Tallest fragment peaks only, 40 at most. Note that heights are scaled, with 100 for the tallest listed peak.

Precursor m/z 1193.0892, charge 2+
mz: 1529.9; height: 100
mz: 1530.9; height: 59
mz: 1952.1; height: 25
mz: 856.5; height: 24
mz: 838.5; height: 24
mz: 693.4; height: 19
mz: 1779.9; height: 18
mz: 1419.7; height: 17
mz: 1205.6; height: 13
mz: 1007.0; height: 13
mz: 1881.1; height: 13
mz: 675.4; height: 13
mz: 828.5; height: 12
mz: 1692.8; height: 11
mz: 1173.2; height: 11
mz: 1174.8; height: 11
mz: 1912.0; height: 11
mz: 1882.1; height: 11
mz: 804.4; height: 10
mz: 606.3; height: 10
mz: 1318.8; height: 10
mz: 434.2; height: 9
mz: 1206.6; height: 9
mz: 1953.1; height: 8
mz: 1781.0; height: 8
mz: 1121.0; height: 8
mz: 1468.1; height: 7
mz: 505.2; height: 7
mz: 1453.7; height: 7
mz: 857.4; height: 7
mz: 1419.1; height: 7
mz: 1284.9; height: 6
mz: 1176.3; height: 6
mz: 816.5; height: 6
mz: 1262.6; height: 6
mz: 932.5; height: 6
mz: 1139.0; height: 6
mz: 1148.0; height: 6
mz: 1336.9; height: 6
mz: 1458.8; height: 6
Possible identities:
1) (+304.21)-EATSYPNLC(+57.02)LQNSEWLR: 99%
Modified residues: a TMTpro tag on the N-terminus and carbamidomethylation on C9
Chemical formula: C98[13C]7H162N26[15N]2O33S
Calculated mass: 2384.1755 Da
Intensity explained: 79%
Bond coverage: 10 of 16
Neutral mass: 2384.164 Da
Ions assigned:
mz: 1529.9; height: 100; assignment: y12
mz: 1530.9; height: 59; assignment: y12 isotope
mz: 1952.1; height: 25; assignment: y16
mz: 856.5; height: 24; assignment: b5
mz: 838.5; height: 24; assignment: b5-H2O
mz: 693.4; height: 19; assignment: b4
mz: 1779.9; height: 18; assignment: y14
mz: 1419.7; height: 17; assignment: ?
mz: 1205.6; height: 13; assignment: y9
mz: 1007.0; height: 13; assignment: ?
mz: 1881.1; height: 13; assignment: y15
mz: 675.4; height: 13; assignment: b4-H2O
mz: 828.5; height: 12; assignment: a5
mz: 1692.8; height: 11; assignment: y13
mz: 1173.2; height: 11; assignment: ?
mz: 1174.8; height: 11; assignment: ?
mz: 1912.0; height: 11; assignment: b14
mz: 1882.1; height: 11; assignment: y15 isotope
mz: 804.4; height: 10; assignment: y6
mz: 606.3; height: 10; assignment: b3
mz: 1318.8; height: 10; assignment: y10
mz: 434.2; height: 9; assignment: b1
mz: 1206.6; height: 9; assignment: y9 isotope
mz: 1953.1; height: 8; assignment: y16 isotope
mz: 1781.0; height: 8; assignment: y14 isotope
mz: 1121.0; height: 8; assignment: ?
mz: 1468.1; height: 7; assignment: ?
mz: 505.2; height: 7; assignment: b2
mz: 1453.7; height: 7; assignment: b10
mz: 857.4; height: 7; assignment: b5 isotope
mz: 1419.1; height: 7; assignment: ?
mz: 1284.9; height: 6; assignment: ?
mz: 1176.3; height: 6; assignment: ?
mz: 816.5; height: 6; assignment: ?
mz: 1262.6; height: 6; assignment: ?
mz: 932.5; height: 6; assignment: y7
mz: 1139.0; height: 6; assignment: ?
mz: 1148.0; height: 6; assignment: ?
mz: 1336.9; height: 6; assignment: ?
mz: 1458.8; height: 6; assignment: ?

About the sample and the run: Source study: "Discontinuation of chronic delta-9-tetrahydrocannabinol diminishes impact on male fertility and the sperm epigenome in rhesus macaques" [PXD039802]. The sample was obtained from Macaca mulatta. Experimental condition: run type: fraction series; material: seminal fluid; mixed conditions: pre-THC, moderate THC, heavy THC and post-discontinuation samples plus pooled reference. Cleavage enzyme: trypsin. Instrument = Orbitrap Fusion. Fragment tolerance: 0.5 m/z.